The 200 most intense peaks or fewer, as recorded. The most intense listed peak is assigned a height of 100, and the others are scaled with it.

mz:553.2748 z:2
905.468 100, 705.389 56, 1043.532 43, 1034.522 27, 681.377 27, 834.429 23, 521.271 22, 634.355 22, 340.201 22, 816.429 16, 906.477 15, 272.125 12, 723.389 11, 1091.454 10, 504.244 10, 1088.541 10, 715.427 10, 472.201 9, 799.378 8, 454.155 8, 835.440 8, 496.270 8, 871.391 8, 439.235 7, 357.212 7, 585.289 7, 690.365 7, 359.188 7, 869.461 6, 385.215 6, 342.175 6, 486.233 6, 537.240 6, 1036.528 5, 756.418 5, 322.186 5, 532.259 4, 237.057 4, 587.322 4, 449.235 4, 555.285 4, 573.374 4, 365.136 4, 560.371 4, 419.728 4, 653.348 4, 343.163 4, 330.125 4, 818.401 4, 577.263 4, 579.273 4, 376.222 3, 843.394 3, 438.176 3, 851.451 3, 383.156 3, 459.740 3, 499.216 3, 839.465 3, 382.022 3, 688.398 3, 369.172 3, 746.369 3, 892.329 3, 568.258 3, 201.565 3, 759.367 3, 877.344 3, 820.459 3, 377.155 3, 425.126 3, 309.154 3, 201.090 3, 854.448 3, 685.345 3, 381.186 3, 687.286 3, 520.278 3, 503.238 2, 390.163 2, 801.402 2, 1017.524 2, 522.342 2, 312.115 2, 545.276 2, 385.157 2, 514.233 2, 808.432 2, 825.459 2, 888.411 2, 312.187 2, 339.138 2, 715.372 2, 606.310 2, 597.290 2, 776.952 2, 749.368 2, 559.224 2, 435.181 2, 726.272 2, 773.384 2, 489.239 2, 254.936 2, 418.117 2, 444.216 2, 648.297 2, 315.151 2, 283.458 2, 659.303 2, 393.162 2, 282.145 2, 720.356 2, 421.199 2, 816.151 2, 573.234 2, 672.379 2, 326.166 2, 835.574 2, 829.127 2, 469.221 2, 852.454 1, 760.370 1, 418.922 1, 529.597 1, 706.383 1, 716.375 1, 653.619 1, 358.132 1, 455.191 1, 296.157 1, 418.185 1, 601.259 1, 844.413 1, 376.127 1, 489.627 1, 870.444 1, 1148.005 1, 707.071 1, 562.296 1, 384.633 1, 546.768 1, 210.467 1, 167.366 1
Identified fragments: 521.271 -> y4+; 634.355 -> y5+; 705.389 -> y6+; 834.429 -> y7+; 905.468 -> y8+; 1034.522 -> y9+; 201.090 -> b2+; 272.125 -> b3+; 472.201 -> b5+; 585.289 -> b6+; 340.201 -> y3-H2O+; 504.244 -> y4-NH3+; 816.429 -> y7-H2O+; 383.156 -> b4-H2O+; 835.440 -> y7+ iso1; 906.477 -> y8+ iso1
Possible identities: {"AEAEALYQT(-18.01)K": "70%"}
Neutral mass: 1104.535 Da

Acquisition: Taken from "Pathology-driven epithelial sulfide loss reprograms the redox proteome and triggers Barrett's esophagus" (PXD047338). The analysed material came from Homo sapiens. The sample: material: esophageal biopsy. Cleaved with trypsin. Spectra were acquired on timsTOF Pro 2.